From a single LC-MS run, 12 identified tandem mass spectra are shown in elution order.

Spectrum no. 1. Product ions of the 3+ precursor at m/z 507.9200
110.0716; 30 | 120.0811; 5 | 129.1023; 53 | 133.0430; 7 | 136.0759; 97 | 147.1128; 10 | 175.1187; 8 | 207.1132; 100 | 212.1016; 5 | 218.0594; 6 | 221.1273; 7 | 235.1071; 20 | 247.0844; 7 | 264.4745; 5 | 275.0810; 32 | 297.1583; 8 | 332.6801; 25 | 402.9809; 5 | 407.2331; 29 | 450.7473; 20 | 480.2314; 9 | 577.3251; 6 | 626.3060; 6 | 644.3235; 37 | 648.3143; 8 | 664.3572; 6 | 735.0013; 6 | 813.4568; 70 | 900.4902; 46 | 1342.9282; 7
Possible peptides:
* AYGGC(cam)LSPNAVKER 90%
Interpreted peaks:
| m/z | ion |
|---|---|
| 133.0430 | immonium C(cam) |
| 136.0759 | immonium Y |
| 175.1187 | y1 |
| 207.1132 | a2 |
| 212.1016 | internal-PN |
| 218.0594 | internal-GC(cam) |
| 235.1071 | b2 |
| 275.0810 | internal-GGC(cam) |
| 407.2331 | y7++ |
| 450.7473 | y8++ |
| 644.3235 | y12++ |
| 813.4568 | y7 |
| 900.4902 | y8 |

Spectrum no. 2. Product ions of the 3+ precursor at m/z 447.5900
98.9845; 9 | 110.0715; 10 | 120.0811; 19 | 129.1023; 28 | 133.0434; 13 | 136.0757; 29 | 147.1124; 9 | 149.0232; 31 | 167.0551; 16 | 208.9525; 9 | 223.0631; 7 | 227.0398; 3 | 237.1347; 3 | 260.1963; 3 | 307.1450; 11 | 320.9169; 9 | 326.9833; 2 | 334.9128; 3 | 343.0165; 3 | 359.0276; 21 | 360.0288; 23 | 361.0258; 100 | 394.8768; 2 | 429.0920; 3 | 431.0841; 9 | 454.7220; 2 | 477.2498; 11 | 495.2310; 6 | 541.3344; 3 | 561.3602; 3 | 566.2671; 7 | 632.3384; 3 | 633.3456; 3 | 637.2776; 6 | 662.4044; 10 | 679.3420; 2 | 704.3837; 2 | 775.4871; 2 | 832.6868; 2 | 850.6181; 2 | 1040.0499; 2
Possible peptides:
* VHSNGAITSTILK 90%
Interpreted peaks:
| m/z | ion |
|---|---|
| 110.0715 | immonium H |
| 129.1023 | y1-H2O |
| 147.1124 | y1 |
| 237.1347 | b2 |
| 260.1963 | y2 |
| 495.2310 | b5 |
| 561.3602 | y5 |
| 566.2671 | b6 |
| 662.4044 | y6 |
| 679.3420 | b7 |
| 775.4871 | y7 |

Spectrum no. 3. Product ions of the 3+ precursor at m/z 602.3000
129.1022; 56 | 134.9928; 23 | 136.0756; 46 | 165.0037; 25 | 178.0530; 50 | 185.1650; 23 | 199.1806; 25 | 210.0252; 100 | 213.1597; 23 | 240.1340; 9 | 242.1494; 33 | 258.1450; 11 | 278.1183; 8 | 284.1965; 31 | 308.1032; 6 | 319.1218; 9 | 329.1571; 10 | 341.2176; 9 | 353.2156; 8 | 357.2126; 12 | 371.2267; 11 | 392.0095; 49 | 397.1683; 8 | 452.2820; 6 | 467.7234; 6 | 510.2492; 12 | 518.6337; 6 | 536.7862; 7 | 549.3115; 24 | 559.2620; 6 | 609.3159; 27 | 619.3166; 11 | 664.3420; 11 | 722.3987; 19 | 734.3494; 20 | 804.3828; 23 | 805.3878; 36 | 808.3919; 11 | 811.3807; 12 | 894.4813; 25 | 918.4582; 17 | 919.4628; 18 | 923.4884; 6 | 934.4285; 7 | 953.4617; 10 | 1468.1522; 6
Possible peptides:
* C(cam)HVLVIMGSGSDGVFAR 90%
Interpreted peaks:
| m/z | ion |
|---|---|
| 397.1683 | b3 |
| 467.7234 | y10-H2O++ |
| 510.2492 | b4 |
| 549.3115 | y5 |
| 609.3159 | b5 |
| 664.3420 | y6 |
| 722.3987 | b6 |
| 734.3494 | y7-NH3 |
| 808.3919 | y8 |
| 934.4285 | y10-H2O |

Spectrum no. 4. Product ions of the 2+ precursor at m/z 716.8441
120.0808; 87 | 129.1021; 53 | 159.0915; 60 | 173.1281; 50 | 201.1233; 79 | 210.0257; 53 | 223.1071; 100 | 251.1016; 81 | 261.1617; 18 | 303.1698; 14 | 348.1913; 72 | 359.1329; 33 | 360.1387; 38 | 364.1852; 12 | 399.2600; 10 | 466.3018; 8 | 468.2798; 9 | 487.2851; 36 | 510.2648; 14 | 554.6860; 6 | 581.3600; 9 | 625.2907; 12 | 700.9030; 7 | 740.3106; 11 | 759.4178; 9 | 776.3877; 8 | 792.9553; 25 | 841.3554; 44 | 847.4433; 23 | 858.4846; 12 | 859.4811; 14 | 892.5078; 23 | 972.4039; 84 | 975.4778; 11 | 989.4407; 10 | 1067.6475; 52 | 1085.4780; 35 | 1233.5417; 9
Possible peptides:
* SLFIMTDDAYTR 99%
Interpreted peaks:
| m/z | ion |
|---|---|
| 120.0808 | immonium F |
| 173.1281 | a2 |
| 201.1233 | b2 |
| 348.1913 | b3 |
| 510.2648 | y4 |
| 625.2907 | y5 |
| 740.3106 | y6 |
| 841.3554 | y7 |
| 972.4039 | y8 |
| 1085.4780 | y9 |

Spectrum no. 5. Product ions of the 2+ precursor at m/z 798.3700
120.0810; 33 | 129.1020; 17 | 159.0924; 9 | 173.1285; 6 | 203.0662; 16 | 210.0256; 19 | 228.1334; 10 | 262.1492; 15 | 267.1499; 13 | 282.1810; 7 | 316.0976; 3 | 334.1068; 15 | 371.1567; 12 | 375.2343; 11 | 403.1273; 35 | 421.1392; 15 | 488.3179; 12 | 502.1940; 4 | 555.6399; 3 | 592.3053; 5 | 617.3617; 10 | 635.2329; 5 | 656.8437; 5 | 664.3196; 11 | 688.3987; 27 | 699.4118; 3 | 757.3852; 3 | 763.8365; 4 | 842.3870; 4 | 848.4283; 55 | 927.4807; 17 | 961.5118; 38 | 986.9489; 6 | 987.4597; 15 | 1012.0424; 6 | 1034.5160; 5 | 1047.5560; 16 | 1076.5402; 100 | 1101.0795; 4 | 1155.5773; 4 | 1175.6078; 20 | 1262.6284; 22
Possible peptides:
* SDMSVDLC(cam)AELLSR 99%
Interpreted peaks:
| m/z | ion |
|---|---|
| 203.0662 | b2 |
| 262.1492 | y2 |
| 316.0976 | b3-H2O |
| 334.1068 | b3 |
| 375.2343 | y3 |
| 403.1273 | b4-H2O |
| 421.1392 | b4 |
| 488.3179 | y4 |
| 502.1940 | b5-H2O |
| 617.3617 | y5 |
| 635.2329 | b6 |
| 688.3987 | y6 |
| 848.4283 | y7 |
| 961.5118 | y8 |
| 1076.5402 | y9 |
| 1175.6078 | y10 |
| 1262.6284 | y11 |

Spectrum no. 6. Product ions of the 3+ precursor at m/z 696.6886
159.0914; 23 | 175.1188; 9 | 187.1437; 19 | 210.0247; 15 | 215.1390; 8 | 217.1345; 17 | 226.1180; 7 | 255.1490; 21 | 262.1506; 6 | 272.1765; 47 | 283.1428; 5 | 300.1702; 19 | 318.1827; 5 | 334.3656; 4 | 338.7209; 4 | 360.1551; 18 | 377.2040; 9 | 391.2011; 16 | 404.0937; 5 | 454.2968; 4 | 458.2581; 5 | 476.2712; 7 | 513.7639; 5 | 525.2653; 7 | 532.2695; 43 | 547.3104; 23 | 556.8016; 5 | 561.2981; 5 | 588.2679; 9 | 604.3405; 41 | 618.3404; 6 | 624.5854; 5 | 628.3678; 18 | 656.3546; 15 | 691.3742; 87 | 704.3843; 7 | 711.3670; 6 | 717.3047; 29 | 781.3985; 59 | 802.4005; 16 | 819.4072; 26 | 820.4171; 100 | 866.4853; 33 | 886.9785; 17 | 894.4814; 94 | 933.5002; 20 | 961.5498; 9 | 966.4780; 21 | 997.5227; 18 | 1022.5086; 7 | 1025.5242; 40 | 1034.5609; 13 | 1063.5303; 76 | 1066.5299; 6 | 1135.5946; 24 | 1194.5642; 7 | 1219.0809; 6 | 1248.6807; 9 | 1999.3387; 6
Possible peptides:
* YRVQYAIMPFDIDEISK 90%
Interpreted peaks:
| m/z | ion |
|---|---|
| 360.1551 | internal-PFD |
| 391.2011 | b6++ |
| 458.2581 | y4-H2O |
| 476.2712 | y4 |
| 532.2695 | y9++ |
| 588.2679 | internal-PFDID |
| 704.3843 | y6 |
| 717.3047 | internal-PFDIDE |
| 781.3985 | b6 |
| 819.4072 | y7 |
| 866.4853 | a7 |
| 894.4814 | b7 |
| 966.4780 | y8 |
| 997.5227 | a8 |
| 1025.5242 | b8 |
| 1063.5303 | y9 |
| 1194.5642 | y10 |
Further peaks fit a co-eluting peptide: WLEGDKLITTLESGSVVSR (3+), giving y1 175.1188, y2 262.1506, b2 300.1702, y6 604.3405, y7 691.3742, y8 820.4171, y9 933.5002, y11 1135.5946, y12 1248.6807

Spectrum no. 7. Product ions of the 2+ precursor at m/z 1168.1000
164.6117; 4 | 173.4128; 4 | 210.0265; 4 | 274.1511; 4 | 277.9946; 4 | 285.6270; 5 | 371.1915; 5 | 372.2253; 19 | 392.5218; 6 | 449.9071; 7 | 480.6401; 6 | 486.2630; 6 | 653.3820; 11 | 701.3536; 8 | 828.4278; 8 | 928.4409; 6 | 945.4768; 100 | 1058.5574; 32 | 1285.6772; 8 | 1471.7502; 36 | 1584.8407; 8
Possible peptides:
* SVTTFNTLGENILPFSQNPQK 90%
Interpreted peaks:
| m/z | ion |
|---|---|
| 371.1915 | b4-H2O |
| 372.2253 | y3 |
| 486.2630 | y4 |
| 701.3536 | y6 |
| 928.4409 | y8-NH3 |
| 945.4768 | y8 |
| 1058.5574 | y9 |
| 1285.6772 | y11 |
| 1471.7502 | y13 |
| 1584.8407 | y14 |

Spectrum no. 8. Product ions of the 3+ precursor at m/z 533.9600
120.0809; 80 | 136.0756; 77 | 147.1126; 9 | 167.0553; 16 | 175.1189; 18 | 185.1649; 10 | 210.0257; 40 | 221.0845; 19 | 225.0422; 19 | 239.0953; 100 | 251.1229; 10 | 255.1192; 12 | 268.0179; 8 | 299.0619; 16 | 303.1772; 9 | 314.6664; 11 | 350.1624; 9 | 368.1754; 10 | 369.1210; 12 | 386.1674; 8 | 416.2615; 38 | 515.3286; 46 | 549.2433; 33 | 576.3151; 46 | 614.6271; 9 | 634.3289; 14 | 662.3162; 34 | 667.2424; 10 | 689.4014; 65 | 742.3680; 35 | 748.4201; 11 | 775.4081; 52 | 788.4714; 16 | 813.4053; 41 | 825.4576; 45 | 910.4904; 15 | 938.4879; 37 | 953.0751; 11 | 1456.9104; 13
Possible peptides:
* DRNYLLYFVLQR 99%
Interpreted peaks:
| m/z | ion |
|---|---|
| 120.0809 | immonium F |
| 136.0756 | immonium Y |
| 175.1189 | y1 |
| 303.1772 | y2 |
| 416.2615 | y3 |
| 515.3286 | y4 |
| 549.2433 | b4 |
| 775.4081 | b6 |
| 825.4576 | y6 |

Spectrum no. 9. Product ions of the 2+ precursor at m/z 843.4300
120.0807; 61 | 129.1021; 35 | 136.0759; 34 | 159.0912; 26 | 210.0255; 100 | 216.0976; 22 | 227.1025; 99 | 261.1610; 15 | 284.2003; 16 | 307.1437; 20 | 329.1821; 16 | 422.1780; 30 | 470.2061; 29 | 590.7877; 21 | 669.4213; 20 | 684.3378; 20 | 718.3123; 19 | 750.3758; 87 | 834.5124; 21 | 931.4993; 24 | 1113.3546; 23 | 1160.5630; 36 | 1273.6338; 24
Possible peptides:
* SVPELESFLTLYC(cam)K 90%
Interpreted peaks:
| m/z | ion |
|---|---|
| 120.0807 | immonium F |
| 129.1021 | y1-H2O |
| 136.0759 | immonium Y |
| 307.1437 | y2 |
| 470.2061 | y3 |
| 684.3378 | y5 |
| 750.3758 | y12++ |
| 1160.5630 | y9 |

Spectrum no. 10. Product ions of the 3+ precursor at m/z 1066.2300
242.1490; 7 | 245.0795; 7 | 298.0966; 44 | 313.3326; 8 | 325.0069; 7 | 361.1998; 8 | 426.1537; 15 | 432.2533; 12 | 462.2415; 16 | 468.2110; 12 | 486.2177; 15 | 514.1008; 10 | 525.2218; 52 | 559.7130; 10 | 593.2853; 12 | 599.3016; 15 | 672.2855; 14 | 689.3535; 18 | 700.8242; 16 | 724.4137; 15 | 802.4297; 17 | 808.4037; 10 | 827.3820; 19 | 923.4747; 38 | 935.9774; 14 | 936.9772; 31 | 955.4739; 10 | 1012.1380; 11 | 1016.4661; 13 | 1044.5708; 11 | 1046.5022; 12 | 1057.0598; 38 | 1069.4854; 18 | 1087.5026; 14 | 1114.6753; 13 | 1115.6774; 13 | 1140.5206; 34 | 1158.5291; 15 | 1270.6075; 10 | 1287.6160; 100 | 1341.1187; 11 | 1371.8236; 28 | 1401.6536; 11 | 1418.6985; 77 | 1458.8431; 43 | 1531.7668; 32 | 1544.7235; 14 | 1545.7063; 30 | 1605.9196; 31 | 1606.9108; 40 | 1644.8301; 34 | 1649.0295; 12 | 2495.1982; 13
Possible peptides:
* KTGLLLVGLGGNNGSTAVGSIFANQYAMTWR 90%
Interpreted peaks:
| m/z | ion |
|---|---|
| 361.1998 | y2 |
| 462.2415 | y3 |
| 593.2853 | y4 |
| 827.3820 | y6 |
| 1069.4854 | y8 |
| 1140.5206 | y9 |
| 1544.7235 | y13 |

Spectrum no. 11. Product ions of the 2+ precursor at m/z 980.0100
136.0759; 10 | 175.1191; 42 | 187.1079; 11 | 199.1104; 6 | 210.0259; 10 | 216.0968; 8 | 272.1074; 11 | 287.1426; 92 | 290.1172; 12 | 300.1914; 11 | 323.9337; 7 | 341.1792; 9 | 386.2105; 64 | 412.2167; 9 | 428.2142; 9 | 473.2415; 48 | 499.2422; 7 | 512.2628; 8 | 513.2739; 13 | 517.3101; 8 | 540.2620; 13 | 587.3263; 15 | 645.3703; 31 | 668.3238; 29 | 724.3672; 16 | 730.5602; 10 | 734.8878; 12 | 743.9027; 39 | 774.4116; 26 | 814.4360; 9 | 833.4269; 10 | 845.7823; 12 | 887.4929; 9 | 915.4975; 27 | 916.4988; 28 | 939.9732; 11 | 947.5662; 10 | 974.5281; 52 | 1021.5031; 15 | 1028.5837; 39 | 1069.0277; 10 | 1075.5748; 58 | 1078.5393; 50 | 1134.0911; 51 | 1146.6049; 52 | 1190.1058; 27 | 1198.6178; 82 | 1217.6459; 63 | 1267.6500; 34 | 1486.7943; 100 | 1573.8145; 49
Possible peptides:
* (ac)-MLVSPTAAATSIEQQTIR 99%
Interpreted peaks:
| m/z | ion |
|---|---|
| 175.1191 | y1 |
| 187.1079 | internal-VS |
| 287.1426 | b2 |
| 300.1914 | internal-LVS |
| 386.2105 | b3 |
| 412.2167 | internal-PTAAA |
| 473.2415 | b4 |
| 517.3101 | y4 |
| 645.3703 | y5 |
| 724.3672 | b7-H2O |
| 734.8878 | y14-H2O++ |
| 743.9027 | y14++ |
| 774.4116 | y6 |
| 887.4929 | y7 |
| 974.5281 | y8 |
| 1075.5748 | y9 |
| 1146.6049 | y10 |
| 1217.6459 | y11 |
| 1486.7943 | y14 |
| 1573.8145 | y15 |

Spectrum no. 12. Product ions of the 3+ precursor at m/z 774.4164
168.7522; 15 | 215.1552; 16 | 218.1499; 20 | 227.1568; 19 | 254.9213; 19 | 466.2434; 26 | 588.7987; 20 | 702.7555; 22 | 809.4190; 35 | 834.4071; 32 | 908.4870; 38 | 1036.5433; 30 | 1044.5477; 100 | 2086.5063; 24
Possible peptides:
* KLQAFMDPLLQQVEYWLAK 90%
Interpreted peaks:
| m/z | ion |
|---|---|
| 218.1499 | y2 |
| 466.2434 | b8++ |
| 809.4190 | y6 |
| 834.4071 | b7 |
| 908.4870 | y7 |
| 1036.5433 | y8 |
| 1044.5477 | b9 |

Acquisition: Biological source: Caenorhabditis elegans. The sample: material: whole worms; extract: tryptic digest of worm lysate. Digestion: trypsin. Spectra were acquired on Q Exactive.